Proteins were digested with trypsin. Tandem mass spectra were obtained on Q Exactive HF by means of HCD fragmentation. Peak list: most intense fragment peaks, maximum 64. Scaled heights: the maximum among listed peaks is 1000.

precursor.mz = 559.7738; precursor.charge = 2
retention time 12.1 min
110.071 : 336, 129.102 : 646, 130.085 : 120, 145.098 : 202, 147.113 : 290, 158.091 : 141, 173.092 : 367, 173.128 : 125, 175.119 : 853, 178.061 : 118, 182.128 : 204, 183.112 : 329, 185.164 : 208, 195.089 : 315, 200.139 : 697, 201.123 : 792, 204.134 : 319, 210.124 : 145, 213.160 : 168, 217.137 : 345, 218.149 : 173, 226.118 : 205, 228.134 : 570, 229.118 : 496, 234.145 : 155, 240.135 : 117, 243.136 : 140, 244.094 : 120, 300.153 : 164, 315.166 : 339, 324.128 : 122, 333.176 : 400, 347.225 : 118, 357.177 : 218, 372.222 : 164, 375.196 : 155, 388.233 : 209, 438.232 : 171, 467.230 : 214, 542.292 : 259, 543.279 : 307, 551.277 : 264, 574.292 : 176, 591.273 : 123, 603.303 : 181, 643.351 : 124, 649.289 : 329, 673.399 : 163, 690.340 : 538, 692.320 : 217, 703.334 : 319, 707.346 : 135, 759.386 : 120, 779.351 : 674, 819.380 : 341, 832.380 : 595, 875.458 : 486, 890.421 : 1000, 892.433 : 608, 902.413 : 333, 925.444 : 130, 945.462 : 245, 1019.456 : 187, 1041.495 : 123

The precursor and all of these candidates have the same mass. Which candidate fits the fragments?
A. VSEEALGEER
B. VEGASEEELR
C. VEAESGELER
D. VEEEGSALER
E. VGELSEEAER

Choice C (VEAESGELER). Matched b and y ions stand at 3 for A, 5 for B, 8 for C, 4 for D and 3 for E.

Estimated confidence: highly likely, 90%
Assigned peaks: y1 = 175.119, y5 = 603.303, y6 = 690.340, y7 = 819.380, y8 = 890.421, y9 = 1019.456, b2 = 229.118, b3 = 300.153, y1-NH3 = 158.091, a2 = 201.123